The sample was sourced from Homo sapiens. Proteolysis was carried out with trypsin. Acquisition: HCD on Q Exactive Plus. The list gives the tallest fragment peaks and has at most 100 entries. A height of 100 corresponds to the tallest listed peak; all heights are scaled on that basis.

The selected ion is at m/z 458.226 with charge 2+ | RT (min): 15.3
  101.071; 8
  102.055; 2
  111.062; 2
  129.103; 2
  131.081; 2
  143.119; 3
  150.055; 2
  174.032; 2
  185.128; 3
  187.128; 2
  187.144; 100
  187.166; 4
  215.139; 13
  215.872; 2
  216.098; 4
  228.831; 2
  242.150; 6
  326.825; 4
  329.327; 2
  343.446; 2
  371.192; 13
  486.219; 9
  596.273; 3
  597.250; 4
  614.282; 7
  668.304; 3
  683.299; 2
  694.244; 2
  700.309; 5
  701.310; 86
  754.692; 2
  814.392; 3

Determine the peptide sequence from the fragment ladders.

The precursor's neutral mass is 914.437 Da, given m/z 458.226 and charge 2+.

y ions: C-terminus first, starting mass water plus a proton (19.018):
y1 185.128: +166.110 = R(+10.01)
y2 242.150: +57.022 = G
y3 371.192: +129.042 = E
y4 486.219: +115.027 = D
y5 614.282: +128.063 = Q
y6 701.310: +87.028 = S
y7 814.392: +113.082 = L/I
Last y -> MH+ (whole peptide): 101.05 = T

The matched peptide reads TLSQDEGR[+10.0083] and has a calculated mass of 914.433 Da. These steps cannot tell L from I.

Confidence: confident, 99%
Ions assigned:
- y1, 185.128
- y2, 242.150
- y3, 371.192
- y4, 486.219
- y5, 614.282
- y6, 701.310
- y7, 814.392
- b2, 215.139
- y5-H2O, 596.273
- y5-NH3, 597.250
- y6-H2O, 683.299
- a2, 187.144
- internal SQ, 216.098
- immonium Q, 101.071
- immonium E, 102.055